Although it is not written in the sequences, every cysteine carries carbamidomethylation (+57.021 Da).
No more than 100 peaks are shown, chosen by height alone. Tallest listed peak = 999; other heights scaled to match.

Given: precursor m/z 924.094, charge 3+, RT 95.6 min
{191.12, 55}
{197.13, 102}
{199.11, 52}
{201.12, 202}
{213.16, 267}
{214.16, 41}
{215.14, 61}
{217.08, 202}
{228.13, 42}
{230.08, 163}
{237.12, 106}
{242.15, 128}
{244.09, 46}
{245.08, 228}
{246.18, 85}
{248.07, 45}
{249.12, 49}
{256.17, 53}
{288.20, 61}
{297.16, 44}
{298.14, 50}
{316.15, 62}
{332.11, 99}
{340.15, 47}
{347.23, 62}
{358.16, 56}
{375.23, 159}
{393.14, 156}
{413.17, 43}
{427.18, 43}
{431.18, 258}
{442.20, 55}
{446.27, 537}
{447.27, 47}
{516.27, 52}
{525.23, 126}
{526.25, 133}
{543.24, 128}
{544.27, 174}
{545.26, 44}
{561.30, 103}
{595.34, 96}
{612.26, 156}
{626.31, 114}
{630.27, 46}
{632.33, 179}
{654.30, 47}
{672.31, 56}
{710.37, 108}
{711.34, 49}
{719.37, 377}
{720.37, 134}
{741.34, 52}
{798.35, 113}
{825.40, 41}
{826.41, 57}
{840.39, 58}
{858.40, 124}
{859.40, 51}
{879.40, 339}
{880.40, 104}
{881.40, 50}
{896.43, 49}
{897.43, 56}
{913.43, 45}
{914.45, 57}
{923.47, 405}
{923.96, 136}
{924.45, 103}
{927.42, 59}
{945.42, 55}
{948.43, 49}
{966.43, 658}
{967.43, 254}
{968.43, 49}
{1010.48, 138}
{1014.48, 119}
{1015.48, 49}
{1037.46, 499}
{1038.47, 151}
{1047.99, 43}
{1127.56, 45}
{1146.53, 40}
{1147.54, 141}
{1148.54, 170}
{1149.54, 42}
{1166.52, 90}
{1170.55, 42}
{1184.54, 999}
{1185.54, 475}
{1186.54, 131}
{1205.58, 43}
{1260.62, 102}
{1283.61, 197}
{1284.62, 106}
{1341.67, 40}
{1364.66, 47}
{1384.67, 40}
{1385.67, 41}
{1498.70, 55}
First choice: SVEDLQWSPTENTVFASCSADASIR (prob. 0.99)
Formula: C117H180N32O44S
Share of listed intensity explained: 66%
Backbone bonds with an ion: 19 of 24
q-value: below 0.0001
Protein's organism: Homo sapiens
Precursor neutral mass: 2769.260 Da
Interpreted peaks: 1184.54 y11, 966.43 y9, 446.27 y4, 1037.46 y10, 1185.54 y11 isotope, 719.37 y7, 879.40 y8, 431.18 b4, 967.43 y9 isotope, 245.08 int. ED, 201.12 int. TV, 217.08 int. ED-CO, 1283.61 y12, 632.33 y6, 544.27 b5, 375.23 y3, 1038.47 y10 isotope, 720.37 y7 isotope, 526.25 b5-H2O, 1186.54 y11 2nd isotope, 543.24 int. PTENT, 242.15 int. LQ, 858.40 b7, 880.40 y8 isotope, 561.30 y5, 1166.52 y11-H2O, 316.15 b3, 288.20 y2, 927.42 b8-H2O, 840.39 b7-H2O, 358.16 int. EDL, 672.31 b6, 945.42 b8, 1498.70 y14, 442.20 int. PTEN, 516.27 a5, 199.11 int. PT, 741.34 y14-NH3^2+, 859.40 b7 isotope, 881.40 y8 2nd isotope, 298.14 b3-H2O, 968.43 y9 2nd isotope, 948.43 y9-H2O, 447.27 y4 isotope, 340.15 int. EDL-H2O, 654.30 b6-H2O, 244.09 int. EN, 913.43 y17^2+, 248.07 int. SC, 413.17 b4-H2O, 1170.55 y21^2+, 1385.67 y13 isotope, 1384.67 y13

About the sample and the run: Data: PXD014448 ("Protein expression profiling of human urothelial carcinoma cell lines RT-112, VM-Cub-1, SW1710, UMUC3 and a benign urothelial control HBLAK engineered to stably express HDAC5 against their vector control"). Source species: Homo sapiens. Experimental condition: strain: RT-112; material: cultured cells; genotype: empty vector control; health: urothelial carcinoma; medium: DMEM GlutaMAX with 10% fetal calf serum. Digestion was done with trypsin. The instrument was Q Exactive, and the fragmentation method was HCD.